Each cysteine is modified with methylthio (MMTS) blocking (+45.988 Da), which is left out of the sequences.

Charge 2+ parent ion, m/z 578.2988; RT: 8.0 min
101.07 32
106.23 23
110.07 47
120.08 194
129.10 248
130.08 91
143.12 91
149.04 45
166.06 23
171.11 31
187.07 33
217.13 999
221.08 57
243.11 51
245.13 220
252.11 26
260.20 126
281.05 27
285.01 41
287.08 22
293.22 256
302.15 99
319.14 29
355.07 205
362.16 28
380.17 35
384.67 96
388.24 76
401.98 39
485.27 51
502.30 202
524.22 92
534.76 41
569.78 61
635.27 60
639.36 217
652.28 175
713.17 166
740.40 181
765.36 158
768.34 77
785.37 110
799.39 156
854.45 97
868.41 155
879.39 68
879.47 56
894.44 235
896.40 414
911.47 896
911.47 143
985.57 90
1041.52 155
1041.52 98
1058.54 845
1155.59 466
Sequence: PFGNTHNQLK, probability 99%
Modifications: none
Fragment ions: immonium Q = 101.07; immonium H = 110.07; immonium F = 120.08; y1-H2O = 129.10; a2 = 217.13; int. NQ = 243.11; b2 = 245.13; int. HN = 252.11; y2 = 260.20; b3 = 302.15; b6-NH3^2+ = 319.14; int. HNQ = 380.17; b7^2+ = 384.67; y4-NH3 = 485.27; y4 = 502.30; p-NH3^2+ = 569.78; y5 = 639.36; y6 = 740.40; b7 = 768.34; y7 = 854.45; a8 = 868.41; y8-NH3 = 894.44; b8 = 896.40; y8 = 911.47; y9-NH3 = 1041.52; y9 = 1058.54; p = 1155.59

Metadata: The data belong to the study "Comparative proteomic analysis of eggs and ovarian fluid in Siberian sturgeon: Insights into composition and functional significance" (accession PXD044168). Material from Acipenser baerii was analysed. The sample was digested using trypsin. The instrument used was Orbitrap Exploris 480.